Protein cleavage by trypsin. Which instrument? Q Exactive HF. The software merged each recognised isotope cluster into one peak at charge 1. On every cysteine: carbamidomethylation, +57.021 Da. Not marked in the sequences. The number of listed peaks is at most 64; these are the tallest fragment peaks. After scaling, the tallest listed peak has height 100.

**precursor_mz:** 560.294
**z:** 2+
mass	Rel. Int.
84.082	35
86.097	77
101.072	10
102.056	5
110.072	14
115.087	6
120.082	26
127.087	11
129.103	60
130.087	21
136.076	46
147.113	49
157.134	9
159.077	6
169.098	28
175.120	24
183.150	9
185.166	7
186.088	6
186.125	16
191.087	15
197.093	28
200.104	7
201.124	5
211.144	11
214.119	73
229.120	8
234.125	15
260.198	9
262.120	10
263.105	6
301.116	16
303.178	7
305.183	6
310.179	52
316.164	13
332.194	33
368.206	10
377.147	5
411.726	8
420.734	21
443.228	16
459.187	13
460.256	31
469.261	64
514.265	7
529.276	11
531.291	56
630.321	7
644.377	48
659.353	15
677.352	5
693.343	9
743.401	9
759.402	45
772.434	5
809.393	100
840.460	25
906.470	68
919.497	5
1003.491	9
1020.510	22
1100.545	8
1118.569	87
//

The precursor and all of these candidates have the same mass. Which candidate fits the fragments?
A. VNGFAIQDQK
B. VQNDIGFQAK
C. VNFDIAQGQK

C fits best.

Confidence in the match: firm, 99%
Assignments:
Imm-L/I 86.097
b2 214.119
y8 906.470
y1-18 129.103
y5 531.291
y1 147.113
y6 644.377
y7 759.402
Imm-K-17 84.082
y3 332.194
y4 460.256
b2-17 197.093
Imm-F 120.082
y9 1020.510
y1-17 130.087
a2 186.125
y4-17 443.228
internal NF-28 234.125
b4-17 459.187
Imm-Q 101.072
internal NF 262.120
y9-17 1003.491
internal DI 229.120
y5-17 514.265
internal AQ 200.104
internal QG 186.088
internal FD 263.105
internal NFD 377.147
internal DI-28 201.124